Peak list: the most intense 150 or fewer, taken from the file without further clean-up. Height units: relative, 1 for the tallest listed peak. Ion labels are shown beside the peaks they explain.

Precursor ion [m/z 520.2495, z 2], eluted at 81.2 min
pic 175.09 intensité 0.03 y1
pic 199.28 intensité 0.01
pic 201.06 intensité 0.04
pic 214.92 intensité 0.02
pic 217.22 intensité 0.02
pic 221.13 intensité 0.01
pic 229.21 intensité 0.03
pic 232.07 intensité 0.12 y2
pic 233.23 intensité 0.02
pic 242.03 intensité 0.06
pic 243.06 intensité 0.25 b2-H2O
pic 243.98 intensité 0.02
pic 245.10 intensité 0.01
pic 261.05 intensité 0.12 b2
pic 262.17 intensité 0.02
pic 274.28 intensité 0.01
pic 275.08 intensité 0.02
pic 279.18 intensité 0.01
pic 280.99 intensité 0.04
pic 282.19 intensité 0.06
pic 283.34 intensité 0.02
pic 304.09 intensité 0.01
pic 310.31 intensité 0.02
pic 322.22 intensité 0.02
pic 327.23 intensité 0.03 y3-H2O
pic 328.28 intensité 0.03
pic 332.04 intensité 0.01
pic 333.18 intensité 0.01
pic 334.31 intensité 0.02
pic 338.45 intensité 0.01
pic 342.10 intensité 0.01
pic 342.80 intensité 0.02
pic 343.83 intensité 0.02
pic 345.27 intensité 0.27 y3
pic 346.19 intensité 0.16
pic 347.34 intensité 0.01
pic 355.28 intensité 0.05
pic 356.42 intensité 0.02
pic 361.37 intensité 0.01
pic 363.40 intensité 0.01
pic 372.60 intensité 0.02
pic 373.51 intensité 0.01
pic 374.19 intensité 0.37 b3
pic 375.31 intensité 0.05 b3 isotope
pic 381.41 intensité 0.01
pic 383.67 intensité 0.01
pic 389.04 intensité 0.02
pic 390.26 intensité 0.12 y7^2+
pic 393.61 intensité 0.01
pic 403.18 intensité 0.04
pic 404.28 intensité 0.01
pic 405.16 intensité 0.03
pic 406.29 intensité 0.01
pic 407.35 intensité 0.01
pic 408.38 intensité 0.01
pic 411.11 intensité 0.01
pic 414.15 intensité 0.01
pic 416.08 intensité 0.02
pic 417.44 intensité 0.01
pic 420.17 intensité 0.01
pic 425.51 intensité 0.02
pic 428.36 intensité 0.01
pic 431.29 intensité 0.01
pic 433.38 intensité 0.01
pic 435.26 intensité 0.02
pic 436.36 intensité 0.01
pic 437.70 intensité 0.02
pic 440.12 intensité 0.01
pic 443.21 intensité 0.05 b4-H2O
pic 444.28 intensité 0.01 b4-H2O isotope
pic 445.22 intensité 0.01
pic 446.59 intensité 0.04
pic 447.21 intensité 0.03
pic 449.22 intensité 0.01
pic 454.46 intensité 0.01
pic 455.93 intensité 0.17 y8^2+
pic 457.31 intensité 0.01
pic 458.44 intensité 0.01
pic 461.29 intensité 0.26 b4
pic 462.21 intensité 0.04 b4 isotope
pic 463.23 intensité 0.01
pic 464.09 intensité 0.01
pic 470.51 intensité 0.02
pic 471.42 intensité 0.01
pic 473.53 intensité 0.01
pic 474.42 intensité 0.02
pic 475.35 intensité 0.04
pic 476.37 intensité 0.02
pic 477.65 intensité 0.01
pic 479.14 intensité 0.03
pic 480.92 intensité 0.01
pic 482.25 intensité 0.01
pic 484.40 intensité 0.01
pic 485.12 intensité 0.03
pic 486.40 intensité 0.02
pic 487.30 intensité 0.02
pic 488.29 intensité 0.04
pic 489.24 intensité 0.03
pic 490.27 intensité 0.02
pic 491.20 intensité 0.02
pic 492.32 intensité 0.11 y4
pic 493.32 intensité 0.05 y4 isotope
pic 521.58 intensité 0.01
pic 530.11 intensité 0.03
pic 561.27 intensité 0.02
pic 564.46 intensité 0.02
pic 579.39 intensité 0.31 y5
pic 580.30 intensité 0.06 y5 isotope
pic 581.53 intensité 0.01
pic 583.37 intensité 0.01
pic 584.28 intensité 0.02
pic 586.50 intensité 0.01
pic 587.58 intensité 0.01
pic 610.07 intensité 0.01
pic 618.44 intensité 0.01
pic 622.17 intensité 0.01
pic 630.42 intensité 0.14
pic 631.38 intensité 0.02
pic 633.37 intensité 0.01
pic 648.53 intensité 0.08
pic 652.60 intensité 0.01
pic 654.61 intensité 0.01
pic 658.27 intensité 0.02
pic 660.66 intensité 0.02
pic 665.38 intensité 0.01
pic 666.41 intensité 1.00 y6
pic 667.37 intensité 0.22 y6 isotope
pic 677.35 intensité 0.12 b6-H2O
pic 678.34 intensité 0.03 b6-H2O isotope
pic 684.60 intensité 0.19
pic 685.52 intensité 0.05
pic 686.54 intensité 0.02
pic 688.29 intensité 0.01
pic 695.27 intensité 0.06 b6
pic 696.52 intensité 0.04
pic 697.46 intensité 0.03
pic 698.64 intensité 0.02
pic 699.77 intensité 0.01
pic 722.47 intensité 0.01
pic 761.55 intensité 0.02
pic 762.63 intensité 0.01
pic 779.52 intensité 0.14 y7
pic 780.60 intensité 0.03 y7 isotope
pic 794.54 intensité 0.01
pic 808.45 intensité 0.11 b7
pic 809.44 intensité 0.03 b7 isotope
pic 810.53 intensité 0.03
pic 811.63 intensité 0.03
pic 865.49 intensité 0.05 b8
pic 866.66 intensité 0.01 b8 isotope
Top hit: [+42.0106]-SMISSM[+15.9949]LGR
Match confidence: very high
Monoisotopic mass: 1038.4838 Da; Error: +0.6 ppm; Explained intensity: 60%; Backbone bonds with an ion: 8 of 8; Measured neutral mass: 1038.484 Da; Order not shown by the fragments: none

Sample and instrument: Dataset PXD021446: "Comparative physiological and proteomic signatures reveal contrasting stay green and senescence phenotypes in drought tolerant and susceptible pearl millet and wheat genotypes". The study's record names Triticum aestivum and [Pennisetum] glaucum subsp. monodii. Recorded for this sample: extract: total protein, SDS-PAGE pre-fractionated, in-gel tryptic digest. Proteolysis was carried out with trypsin. The fragmentation method was CID, and the measurements were made on LTQ Orbitrap Elite. Fragment m/z values are accurate only to about 0.5.